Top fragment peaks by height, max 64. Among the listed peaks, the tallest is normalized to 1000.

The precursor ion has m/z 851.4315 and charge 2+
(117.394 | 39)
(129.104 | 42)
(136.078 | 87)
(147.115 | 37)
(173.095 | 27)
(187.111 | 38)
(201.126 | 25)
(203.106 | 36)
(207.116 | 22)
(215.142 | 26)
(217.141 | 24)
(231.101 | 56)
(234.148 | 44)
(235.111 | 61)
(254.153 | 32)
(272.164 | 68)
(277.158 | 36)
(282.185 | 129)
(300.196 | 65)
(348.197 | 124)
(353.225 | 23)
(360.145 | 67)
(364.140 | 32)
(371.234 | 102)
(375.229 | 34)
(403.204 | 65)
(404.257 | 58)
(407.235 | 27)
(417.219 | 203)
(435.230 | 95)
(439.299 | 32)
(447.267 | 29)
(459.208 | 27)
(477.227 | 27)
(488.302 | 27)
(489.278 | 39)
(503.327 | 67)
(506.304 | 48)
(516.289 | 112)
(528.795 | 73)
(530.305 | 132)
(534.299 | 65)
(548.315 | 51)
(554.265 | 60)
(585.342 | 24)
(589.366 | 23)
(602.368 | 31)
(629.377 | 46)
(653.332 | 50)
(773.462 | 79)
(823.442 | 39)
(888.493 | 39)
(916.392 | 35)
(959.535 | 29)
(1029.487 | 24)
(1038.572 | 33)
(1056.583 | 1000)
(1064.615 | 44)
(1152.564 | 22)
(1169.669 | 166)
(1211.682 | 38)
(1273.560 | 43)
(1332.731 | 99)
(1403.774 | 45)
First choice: TEEMFSFEIAELKK
Confidence: 90%
Other candidates: none
Mods: none
Chemical formula: C77H120N16O25S
Theoretical neutral mass: 1700.8331 Da
Precursor mass error: +9.0 ppm
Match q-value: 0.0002
Protein match: 30S ribosomal protein S1 (rpfA, A0A1D2LUN4)
Residues: 2-15
Protein's organism: Brochothrix thermosphacta
Precursor neutral mass: 1700.848 Da
Stretches of unproven order: T1-E2, S6-K13
Assigned peaks:
(117.394 | 39) (?)
(129.104 | 42) (y1-H2O)
(136.078 | 87) (?)
(147.115 | 37) (y1)
(173.095 | 27) (?)
(187.111 | 38) (?)
(201.126 | 25) (?)
(203.106 | 36) (a2)
(207.116 | 22) (?)
(215.142 | 26) (?)
(217.141 | 24) (?)
(231.101 | 56) (b2)
(234.148 | 44) (?)
(235.111 | 61) (?)
(254.153 | 32) (?)
(272.164 | 68) (?)
(277.158 | 36) (?)
(282.185 | 129) (?)
(300.196 | 65) (?)
(348.197 | 124) (?)
(353.225 | 23) (?)
(360.145 | 67) (b3)
(364.140 | 32) (?)
(371.234 | 102) (?)
(375.229 | 34) (?)
(403.204 | 65) (?)
(404.257 | 58) (?)
(407.235 | 27) (?)
(417.219 | 203) (?)
(435.230 | 95) (?)
(439.299 | 32) (?)
(447.267 | 29) (?)
(459.208 | 27) (?)
(477.227 | 27) (?)
(488.302 | 27) (?)
(489.278 | 39) (?)
(503.327 | 67) (?)
(506.304 | 48) (?)
(516.289 | 112) (?)
(528.795 | 73) (?)
(530.305 | 132) (?)
(534.299 | 65) (?)
(548.315 | 51) (?)
(554.265 | 60) (?)
(585.342 | 24) (?)
(589.366 | 23) (?)
(602.368 | 31) (?)
(629.377 | 46) (?)
(653.332 | 50) (?)
(773.462 | 79) (?)
(823.442 | 39) (?)
(888.493 | 39) (?)
(916.392 | 35) (?)
(959.535 | 29) (?)
(1029.487 | 24) (?)
(1038.572 | 33) (?)
(1056.583 | 1000) (?)
(1064.615 | 44) (y9)
(1152.564 | 22) (?)
(1169.669 | 166) (?)
(1211.682 | 38) (y10)
(1273.560 | 43) (?)
(1332.731 | 99) (?)
(1403.774 | 45) (?)
Likely also present: VSIAYLPADGNVVGLSK (2+, m/z 851.98): b2 187.111, y2 234.148, b3 300.196, b4 371.234, y4 404.257, y5 503.327, b5 534.299, y8 773.462, y9 888.493, y10 959.535, y11 1056.583, y12 1169.669, y13 1332.731, y14 1403.774

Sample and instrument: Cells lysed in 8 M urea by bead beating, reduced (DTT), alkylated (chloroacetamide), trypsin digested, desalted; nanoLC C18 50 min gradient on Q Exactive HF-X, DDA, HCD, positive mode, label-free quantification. Experimental condition: material: bacterial cells; medium: meat simulation medium; time: exponential growth phase. The digesting enzyme was trypsin. The fragmentation method was HCD, and the measurements were made on Q Exactive HF-X.